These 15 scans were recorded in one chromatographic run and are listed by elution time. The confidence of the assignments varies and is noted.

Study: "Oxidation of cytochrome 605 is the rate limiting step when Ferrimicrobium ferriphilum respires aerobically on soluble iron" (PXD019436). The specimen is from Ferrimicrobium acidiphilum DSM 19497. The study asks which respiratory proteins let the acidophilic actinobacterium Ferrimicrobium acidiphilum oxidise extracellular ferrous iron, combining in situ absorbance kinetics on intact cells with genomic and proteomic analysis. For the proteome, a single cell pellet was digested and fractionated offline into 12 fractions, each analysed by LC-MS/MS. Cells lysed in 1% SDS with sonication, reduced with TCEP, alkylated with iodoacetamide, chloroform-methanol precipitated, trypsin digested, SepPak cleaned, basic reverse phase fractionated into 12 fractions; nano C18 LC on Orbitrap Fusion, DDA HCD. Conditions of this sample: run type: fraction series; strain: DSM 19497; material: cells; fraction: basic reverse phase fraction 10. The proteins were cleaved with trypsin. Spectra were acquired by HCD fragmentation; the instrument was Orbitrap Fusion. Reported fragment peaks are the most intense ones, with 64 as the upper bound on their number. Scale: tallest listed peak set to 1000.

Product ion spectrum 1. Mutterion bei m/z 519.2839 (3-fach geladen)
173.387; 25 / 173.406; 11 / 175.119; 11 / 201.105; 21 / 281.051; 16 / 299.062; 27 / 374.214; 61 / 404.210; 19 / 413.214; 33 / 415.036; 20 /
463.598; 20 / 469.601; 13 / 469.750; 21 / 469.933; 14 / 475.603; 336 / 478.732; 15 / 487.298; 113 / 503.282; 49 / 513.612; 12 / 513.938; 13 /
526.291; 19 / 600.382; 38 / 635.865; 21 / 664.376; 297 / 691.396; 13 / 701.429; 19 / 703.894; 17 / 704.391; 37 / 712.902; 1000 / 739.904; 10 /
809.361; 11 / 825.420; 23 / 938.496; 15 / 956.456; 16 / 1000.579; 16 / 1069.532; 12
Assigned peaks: 175.119: y1+, 374.214: y3+, 487.298: y4+, 600.382: y5+, 701.429: y6+, 1000.579: y9+, 635.865: y11++, 664.376: y12++, 712.902: y13++, 475.603: y13+++, 956.456: b9+, 478.732: b9++, 703.894: y13-H2O++, 704.391: y13-NH3++, 201.105: a2+, 513.612: p-NH3+++
First choice: MPGNRPTTTILAQR - high, 99%
Share of listed intensity explained: 84%; From protein: Glucose-6-phosphate isomerase (pgi, A0A0D8FXW8); Organism: Ferrimicrobium acidiphilum

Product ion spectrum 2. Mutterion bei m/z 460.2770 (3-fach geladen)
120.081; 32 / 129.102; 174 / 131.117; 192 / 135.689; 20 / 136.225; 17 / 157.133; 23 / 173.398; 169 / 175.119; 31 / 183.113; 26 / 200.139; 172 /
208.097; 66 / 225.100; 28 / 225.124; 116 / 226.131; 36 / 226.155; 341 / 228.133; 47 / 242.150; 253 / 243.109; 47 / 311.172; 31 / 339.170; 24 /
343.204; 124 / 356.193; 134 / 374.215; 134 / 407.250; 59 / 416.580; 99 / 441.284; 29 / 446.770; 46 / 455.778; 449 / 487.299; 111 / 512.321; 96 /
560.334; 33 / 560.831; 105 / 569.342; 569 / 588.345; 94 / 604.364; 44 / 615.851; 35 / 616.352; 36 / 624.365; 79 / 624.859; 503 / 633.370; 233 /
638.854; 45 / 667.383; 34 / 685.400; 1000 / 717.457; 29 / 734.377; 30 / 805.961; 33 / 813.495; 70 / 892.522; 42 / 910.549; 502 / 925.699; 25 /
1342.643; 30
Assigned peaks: 175.119: y1+, 374.215: y3+, 487.299: y4+, 588.345: y5+, 685.400: y6+, 343.204: y6++, 813.495: y7+, 407.250: y7++, 910.549: y8+, 455.778: y8++, 512.321: y9++, 569.342: y10++, 633.370: y11++, 242.150: b2+, 356.193: b3+, 892.522: b8+, 446.770: b8++, 667.383: y6-H2O+, 560.334: y10-H2O++, 560.831: y10-NH3++, 624.365: y11-H2O++, 624.859: y11-NH3++, 225.124: b2-NH3+, 339.170: b3-NH3+, 200.139: internal NL-CO, 226.155: internal PK, 228.133: internal NL, 243.109: internal QN
First choice: LQNLPKPTIAQR - high, 99%
Share of listed intensity explained: 81%; From protein: Trehalose import ATP-binding protein SugC (sugC2, A0A0D8FRC8); Organism: Ferrimicrobium acidiphilum

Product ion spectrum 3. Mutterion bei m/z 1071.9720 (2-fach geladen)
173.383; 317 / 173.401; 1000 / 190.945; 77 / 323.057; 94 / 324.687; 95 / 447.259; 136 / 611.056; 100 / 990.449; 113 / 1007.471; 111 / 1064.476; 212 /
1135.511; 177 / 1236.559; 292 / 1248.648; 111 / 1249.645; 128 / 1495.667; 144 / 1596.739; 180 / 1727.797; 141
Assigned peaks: 447.259: y5+, 1007.471: y11+, 1064.476: y12+, 1135.511: y13+, 1236.559: y14+, 1495.667: y16+, 1596.739: y17+, 990.449: y11-NH3+
First choice: MAGGVMTC(cam)VTAGSGANAC(cam)GSGVK - fairly high, 90%
Share of listed intensity explained: 40%; From protein: Oligopeptide-binding protein AppA (appA1, A0A0D8FR19); Organism: Ferrimicrobium acidiphilum

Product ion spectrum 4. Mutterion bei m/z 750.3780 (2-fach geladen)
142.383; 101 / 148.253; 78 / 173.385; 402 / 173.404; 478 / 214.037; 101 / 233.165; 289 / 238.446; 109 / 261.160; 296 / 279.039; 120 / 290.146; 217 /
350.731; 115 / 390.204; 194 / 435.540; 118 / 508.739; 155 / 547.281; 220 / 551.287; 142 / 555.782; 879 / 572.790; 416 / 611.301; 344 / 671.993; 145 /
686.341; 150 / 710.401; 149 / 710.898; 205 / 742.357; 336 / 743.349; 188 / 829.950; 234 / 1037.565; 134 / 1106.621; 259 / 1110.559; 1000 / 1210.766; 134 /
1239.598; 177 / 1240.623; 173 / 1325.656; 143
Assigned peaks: 290.146: y2+, 742.357: y6+, 1110.559: y10+, 555.782: y10++, 1239.598: y11+, 261.160: b2+, 390.204: b3+, 1325.656: b12+, 611.301: y11-H2O++, 233.165: a2+
First choice: FLEPGTISIHDDR - fairly high, 90%
Share of listed intensity explained: 47%; From protein: Acetophenone carboxylase delta subunit (apc4, A0A0D8FXP2); Organism: Ferrimicrobium acidiphilum

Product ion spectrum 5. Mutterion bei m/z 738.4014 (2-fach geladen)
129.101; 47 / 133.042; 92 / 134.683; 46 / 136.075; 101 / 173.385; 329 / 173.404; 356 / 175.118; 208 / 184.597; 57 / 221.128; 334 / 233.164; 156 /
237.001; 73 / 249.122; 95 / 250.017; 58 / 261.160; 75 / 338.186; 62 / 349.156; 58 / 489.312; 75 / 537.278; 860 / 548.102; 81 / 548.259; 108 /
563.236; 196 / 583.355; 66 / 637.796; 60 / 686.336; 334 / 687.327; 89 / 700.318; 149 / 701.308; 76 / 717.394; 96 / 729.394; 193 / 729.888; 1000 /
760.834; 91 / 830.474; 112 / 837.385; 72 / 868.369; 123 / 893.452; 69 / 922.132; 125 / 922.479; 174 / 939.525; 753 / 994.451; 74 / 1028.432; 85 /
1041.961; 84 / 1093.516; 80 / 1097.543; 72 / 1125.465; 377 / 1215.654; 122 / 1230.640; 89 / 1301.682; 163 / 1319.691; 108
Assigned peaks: 175.118: y1+, 537.278: y5+, 893.452: y8+, 1093.516: y10+, 1319.691: y12+, 583.355: b5+, 939.525: b8+, 1230.640: b11+, 1301.682: b12+, 729.394: p-H2O++, 729.888: p-NH3++
First choice: RILAEIQDGSFAR - high, 99%
Share of listed intensity explained: 43%; From protein: Ketol-acid reductoisomerase (NADP(+)) (ilvC, A0A0D8FW30); Organism: Ferrimicrobium acidiphilum

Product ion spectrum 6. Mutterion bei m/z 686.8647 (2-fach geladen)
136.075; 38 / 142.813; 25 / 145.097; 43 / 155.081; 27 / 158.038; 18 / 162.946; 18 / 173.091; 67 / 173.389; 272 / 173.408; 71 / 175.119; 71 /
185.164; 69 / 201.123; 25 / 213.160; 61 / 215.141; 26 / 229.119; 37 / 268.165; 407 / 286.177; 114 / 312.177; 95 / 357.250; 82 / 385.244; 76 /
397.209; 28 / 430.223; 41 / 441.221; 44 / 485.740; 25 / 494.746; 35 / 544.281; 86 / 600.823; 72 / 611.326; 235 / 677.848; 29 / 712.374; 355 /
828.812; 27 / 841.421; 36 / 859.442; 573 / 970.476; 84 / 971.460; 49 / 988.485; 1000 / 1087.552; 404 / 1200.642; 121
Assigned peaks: 175.119: y1+, 312.177: y2+, 441.221: y3+, 611.326: y5+, 712.374: y6+, 859.442: y7+, 430.223: y7++, 988.485: y8+, 494.746: y8++, 1087.552: y9+, 544.281: y9++, 1200.642: y10+, 600.823: y10++, 173.091: b2+, 286.177: b3+, 385.244: b4+, 970.476: y8-H2O+, 971.460: y8-NH3+, 485.740: y8-H2O++, 155.081: b2-H2O+, 268.165: b3-H2O+, 145.097: a2+, 357.250: a4+, 185.164: internal LV-CO, 201.123: internal VE-CO, 213.160: internal LV, 215.141: internal TL, 229.119: internal VE
First choice: ATLVEFTGLEHR - high, 99%
Share of listed intensity explained: 88%; From protein: UDP-N-acetylmuramoylalanine--D-glutamate ligase (murD, A0A0D8FU34); Organism: Ferrimicrobium acidiphilum

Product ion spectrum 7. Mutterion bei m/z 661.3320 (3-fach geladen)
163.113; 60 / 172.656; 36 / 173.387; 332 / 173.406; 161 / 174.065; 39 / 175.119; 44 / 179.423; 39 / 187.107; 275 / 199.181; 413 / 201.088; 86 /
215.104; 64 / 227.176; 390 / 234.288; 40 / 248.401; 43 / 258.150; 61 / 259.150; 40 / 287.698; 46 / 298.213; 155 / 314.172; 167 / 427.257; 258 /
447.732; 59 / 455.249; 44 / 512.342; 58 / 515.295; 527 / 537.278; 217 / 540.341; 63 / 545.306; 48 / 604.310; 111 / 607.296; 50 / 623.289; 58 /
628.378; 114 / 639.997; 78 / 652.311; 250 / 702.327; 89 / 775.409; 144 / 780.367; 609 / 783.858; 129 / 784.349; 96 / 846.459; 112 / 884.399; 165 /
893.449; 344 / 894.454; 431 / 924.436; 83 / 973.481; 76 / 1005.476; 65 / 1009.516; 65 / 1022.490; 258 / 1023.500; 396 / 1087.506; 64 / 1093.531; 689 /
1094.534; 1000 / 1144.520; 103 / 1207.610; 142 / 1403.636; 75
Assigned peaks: 175.119: y1+, 515.295: y5+, 258.150: y5++, 628.378: y6+, 775.409: y7+, 846.459: y8+, 1009.516: y9+, 973.481: b10+, 639.997: p-CH4SO+++
First choice: GKGSGWVTAEYAM(ox)LPAATR - fairly high, 90%
Share of listed intensity explained: 13%; From protein: Ribonuclease PH (rph, A0A0D8FXU6); Organism: Ferrimicrobium acidiphilum
Apparently also in the isolation window: ILAEIQDGSFAR (2+, m/z 660.35): 227.176: b2+, 298.213: b3+, 427.257: b4+, 537.278: y5+, 540.341: b5+, 780.367: y7+, 893.449: y8+, 1022.490: y9+, 1093.531: y10+

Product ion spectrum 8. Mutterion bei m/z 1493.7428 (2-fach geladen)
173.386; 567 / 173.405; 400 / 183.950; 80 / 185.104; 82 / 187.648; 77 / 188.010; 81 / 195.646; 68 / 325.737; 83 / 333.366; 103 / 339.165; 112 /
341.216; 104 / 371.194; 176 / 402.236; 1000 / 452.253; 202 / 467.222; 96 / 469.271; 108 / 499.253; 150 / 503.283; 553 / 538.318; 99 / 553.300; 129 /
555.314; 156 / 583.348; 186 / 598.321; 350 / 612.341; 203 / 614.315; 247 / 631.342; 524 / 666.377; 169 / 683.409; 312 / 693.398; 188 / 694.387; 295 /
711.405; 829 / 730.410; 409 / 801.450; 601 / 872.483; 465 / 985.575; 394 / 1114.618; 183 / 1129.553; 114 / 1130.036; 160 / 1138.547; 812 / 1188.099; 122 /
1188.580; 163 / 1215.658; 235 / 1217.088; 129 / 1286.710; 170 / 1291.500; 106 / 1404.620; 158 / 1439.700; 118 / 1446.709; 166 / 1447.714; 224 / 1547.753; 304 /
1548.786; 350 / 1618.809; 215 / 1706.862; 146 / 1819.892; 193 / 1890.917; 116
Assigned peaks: 402.236: y4+, 503.283: y5+, 631.342: y6+, 730.410: y7+, 801.450: y8+, 872.483: y9+, 985.575: y10+, 1114.618: y11+, 1215.658: y12+, 1286.710: y13+, 1446.709: y14+, 1547.753: y15+, 1618.809: y16+, 1819.892: y18+, 1890.917: y19+, 1138.547: y23++, 1188.099: y24++, 555.314: b5+, 612.341: b6+, 711.405: b7+, 1439.700: b15+, 614.315: y6-NH3+, 1129.553: y23-H2O++, 1130.036: y23-NH3++, 693.398: b7-H2O+, 694.387: b7-NH3+, 683.409: a7+, 371.194: internal LEQ, 1447.714: y14+ M+1
First choice: LLEQAGVPSSNANSATC(cam)ATELAAVQTPTGK - high, 99%
Share of listed intensity explained: 69%; From protein: Uncharacterized protein (FEAC_24340, A0A0D8FRA0); Organism: Ferrimicrobium acidiphilum

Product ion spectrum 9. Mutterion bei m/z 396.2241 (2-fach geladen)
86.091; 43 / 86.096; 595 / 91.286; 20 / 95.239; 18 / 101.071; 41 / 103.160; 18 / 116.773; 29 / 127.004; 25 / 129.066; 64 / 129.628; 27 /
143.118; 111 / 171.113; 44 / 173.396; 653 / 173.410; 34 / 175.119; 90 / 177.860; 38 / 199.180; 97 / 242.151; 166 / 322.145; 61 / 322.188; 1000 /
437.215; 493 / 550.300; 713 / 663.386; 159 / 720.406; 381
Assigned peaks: 175.119: y1+, 322.188: y2+, 437.215: y3+, 550.300: y4+, 663.386: y5+, 720.406: y6+, 129.066: b2+, 242.151: b3+, 101.071: a2+, 143.118: internal GL-CO, 171.113: internal GL, 86.096: immonium L/I
First choice: AGLLDFR - high, 99%
Share of listed intensity explained: 78%; From protein: Oligopeptide transport ATP-binding protein OppF (oppF1, A0A0D8FR66); Organism: Ferrimicrobium acidiphilum

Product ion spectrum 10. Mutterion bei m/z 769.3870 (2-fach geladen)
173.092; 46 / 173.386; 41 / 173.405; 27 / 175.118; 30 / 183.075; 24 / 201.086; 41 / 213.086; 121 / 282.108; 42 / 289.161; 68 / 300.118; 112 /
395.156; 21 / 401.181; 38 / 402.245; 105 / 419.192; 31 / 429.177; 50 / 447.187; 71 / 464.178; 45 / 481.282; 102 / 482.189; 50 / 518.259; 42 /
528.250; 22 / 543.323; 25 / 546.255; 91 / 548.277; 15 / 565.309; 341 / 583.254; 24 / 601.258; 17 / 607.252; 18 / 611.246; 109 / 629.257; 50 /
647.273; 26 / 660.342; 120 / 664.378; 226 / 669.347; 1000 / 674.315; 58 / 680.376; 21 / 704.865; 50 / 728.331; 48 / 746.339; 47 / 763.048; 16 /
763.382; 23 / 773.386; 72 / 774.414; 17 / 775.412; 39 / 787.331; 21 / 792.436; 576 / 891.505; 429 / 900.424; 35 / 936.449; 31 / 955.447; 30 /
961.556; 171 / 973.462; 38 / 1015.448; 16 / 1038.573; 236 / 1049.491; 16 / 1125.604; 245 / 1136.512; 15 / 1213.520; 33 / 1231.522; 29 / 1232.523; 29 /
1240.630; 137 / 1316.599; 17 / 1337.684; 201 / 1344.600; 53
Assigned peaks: 175.118: y1+, 289.161: y2+, 402.245: y3+, 565.309: y4+, 664.378: y5+, 792.436: y6+, 891.505: y7+, 1038.573: y8+, 1125.604: y9+, 1240.630: y10+, 1337.684: y11+, 669.347: y11++, 704.865: y12++, 201.086: b2+, 647.273: b6+, 746.339: b7+, 973.462: b9+, 548.277: y4-NH3+, 775.412: y6-NH3+, 660.342: y11-H2O++, 183.075: b2-H2O+, 395.156: b4-H2O+, 482.189: b5-H2O+, 629.257: b6-H2O+, 728.331: b7-H2O+, 955.447: b9-H2O+, 173.092: a2+, 213.086: internal PD, 282.108: internal PDS-H2O, 300.118: internal PDS, 447.187: internal PDSF, 546.255: internal PDSFV, 674.315: internal PDSFVQ
First choice: EAPDSFVQVYLNR - high, 99%
Share of listed intensity explained: 80%; From protein: Corrinoid adenosyltransferase (yvqK, A0A0D8FY76); Organism: Ferrimicrobium acidiphilum

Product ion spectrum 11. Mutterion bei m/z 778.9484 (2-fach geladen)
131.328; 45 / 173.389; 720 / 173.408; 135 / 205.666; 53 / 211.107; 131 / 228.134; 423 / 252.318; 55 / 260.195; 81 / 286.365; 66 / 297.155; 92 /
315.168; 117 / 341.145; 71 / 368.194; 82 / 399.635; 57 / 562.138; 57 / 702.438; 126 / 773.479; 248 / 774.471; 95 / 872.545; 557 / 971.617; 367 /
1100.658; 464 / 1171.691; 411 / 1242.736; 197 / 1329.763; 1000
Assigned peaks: 260.195: y2+, 702.438: y6+, 773.479: y7+, 872.545: y8+, 971.617: y9+, 1100.658: y10+, 1171.691: y11+, 1242.736: y12+, 1329.763: y13+, 228.134: b2+, 315.168: b3+, 211.107: b2-NH3+, 297.155: b3-H2O+, 368.194: b4-H2O+
First choice: VQSAAEVVATDLLLK - high, 99%
Share of listed intensity explained: 76%; From protein: Malyl-CoA lyase (mcl1, A0A0D8FWP4); Organism: Ferrimicrobium acidiphilum

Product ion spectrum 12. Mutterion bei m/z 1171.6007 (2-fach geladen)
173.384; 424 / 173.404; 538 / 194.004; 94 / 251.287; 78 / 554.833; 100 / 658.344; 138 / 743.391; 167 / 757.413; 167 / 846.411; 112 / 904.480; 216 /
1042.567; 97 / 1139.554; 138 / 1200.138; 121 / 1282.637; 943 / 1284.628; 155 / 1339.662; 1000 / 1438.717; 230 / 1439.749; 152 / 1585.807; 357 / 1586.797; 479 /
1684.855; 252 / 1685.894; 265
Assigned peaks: 1282.637: y12+, 1339.662: y13+, 1438.717: y14+, 1585.807: y15+, 1684.855: y16+, 658.344: b7+, 757.413: b8+, 904.480: b9+, 1042.567: b11-H2O+, 1586.797: y15+ M+1
First choice: AIESTGVVFVGPPPEAIEVMGDK - low, 60%

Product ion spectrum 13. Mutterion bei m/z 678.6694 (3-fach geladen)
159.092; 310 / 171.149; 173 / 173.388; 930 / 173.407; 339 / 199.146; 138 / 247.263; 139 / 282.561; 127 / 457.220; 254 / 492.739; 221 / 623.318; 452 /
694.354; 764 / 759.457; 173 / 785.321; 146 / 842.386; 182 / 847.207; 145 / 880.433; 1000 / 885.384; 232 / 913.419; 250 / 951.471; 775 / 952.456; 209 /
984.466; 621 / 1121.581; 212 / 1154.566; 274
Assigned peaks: 623.318: y5+, 694.354: y6+, 880.433: y7+, 951.471: y8+, 1121.581: y10+, 199.146: b2+, 842.386: b9+, 913.419: b10+, 984.466: b11+, 1154.566: b13+, 171.149: a2+, 159.092: immonium W
First choice: VVADGEAEAAAVAWATEFAR - fairly high, 90%
Share of listed intensity explained: 64%; From protein: enoyl-CoA hydratase (echA82, A0A0D8FW71); Organism: Ferrimicrobium acidiphilum

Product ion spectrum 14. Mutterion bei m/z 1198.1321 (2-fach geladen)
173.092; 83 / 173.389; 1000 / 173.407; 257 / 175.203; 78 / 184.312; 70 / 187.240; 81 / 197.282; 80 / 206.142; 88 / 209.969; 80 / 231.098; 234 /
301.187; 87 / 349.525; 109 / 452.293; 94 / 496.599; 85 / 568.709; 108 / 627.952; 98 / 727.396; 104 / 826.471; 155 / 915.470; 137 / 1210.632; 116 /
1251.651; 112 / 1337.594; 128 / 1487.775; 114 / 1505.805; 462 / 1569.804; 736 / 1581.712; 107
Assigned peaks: 301.187: y3+, 1569.804: y15+, 173.092: b2+, 727.396: b7+, 826.471: b8+, 1251.651: y12-NH3+, 1505.805: y15-CH4SO+, 452.293: b5-H2O+, 1210.632: b12-H2O+
First choice: TAALLEQVPGM(ox)TTAFFSILSPGK - low, 60%

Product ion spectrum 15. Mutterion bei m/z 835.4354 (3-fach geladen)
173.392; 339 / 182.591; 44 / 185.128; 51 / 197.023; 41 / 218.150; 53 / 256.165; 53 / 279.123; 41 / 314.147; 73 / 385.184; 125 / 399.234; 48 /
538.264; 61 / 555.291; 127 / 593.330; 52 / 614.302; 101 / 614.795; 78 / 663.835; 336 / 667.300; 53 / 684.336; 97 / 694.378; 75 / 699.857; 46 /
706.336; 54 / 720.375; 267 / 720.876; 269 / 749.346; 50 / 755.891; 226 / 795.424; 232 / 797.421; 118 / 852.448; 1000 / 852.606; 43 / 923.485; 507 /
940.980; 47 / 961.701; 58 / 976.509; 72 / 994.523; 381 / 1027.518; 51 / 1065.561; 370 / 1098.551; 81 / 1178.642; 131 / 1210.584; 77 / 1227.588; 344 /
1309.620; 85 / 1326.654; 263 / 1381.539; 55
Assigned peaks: 218.150: y2+, 593.330: y5+, 694.378: y6+, 795.424: y7+, 852.448: y8+, 923.485: y9+, 994.523: y10+, 1065.561: y11+, 1178.642: y12+, 314.147: b3+, 385.184: b4+, 555.291: b6+, 684.336: b7+, 797.421: b8+, 1098.551: b11+, 1227.588: b12+, 1326.654: b13+, 976.509: y10-H2O+, 538.264: b6-NH3+, 667.300: b7-NH3+, 1309.620: b13-NH3+, 185.128: internal LA, 256.165: internal LAA
First choice: ANQAGLEITEAEVLAAAGTTDFLAK - high, 99%
Share of listed intensity explained: 66%; From protein: Polymerase/histidinol phosphatase N-terminal domain-containing protein (FEAC_09890, A0A0D8FYB4); Organism: Ferrimicrobium acidiphilum